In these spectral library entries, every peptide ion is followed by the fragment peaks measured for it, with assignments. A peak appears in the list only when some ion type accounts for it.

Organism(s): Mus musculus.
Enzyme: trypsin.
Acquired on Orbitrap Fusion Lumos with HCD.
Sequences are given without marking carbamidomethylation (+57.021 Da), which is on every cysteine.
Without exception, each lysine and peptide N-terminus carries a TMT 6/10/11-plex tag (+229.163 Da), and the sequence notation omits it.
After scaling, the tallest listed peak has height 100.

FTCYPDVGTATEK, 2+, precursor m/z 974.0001
136.076	4	imm(Y)
213.087	9	internal PD
230.170	100	intact tag
262.086	2	internal TC
312.155	2	internal PDV
349.243	17	a1
376.150	3	internal YPD
376.275	23	y1
377.238	24	b1
450.292	6	a2
460.276	4	b2-H2O
478.286	21	b2
505.318	11	y2
606.366	11	y3
610.322	27	a3
620.308	3	b3-H2O
638.316	34	b3
677.403	8	y4
773.385	22	a4
778.451	4	y5
801.378	14	b4
835.470	11	y6
934.536	9	y7
1013.459	14	b6
1014.462	18	b6 M+1
1146.618	8	y9
1309.691	2	y10
1310.688	2	y10 M+1
Confidence in the match: high, 99%

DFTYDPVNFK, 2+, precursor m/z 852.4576
136.076	4	imm(Y)
169.133	7	internal PV-CO
185.092	2	internal DP-CO
197.128	9	internal PV
213.087	3	internal DP
230.170	100	intact tag
249.123	2	internal FT
311.171	12	internal PVN
312.156	3	internal DPV
345.197	92	b1
376.275	37	y1
458.240	4	internal PVNF
464.270	25	a2
492.265	30	b2
523.344	29	y2
565.318	15	a3
575.303	8	b3-H2O
593.313	37	b3
620.359	3	y3-NH3
637.386	30	y3
728.380	13	a4
736.455	7	y4
738.365	5	b4-H2O
756.375	12	b4
816.482	4	y5-NH3
833.507	58	y5
834.510	61	y5 M+1
871.403	81	b5
872.406	86	b5 M+1
948.534	5	y6
968.455	4	b6
1039.530	4	a7
1067.522	5	b7
1181.564	3	b8
Confidence in the match: high, 99%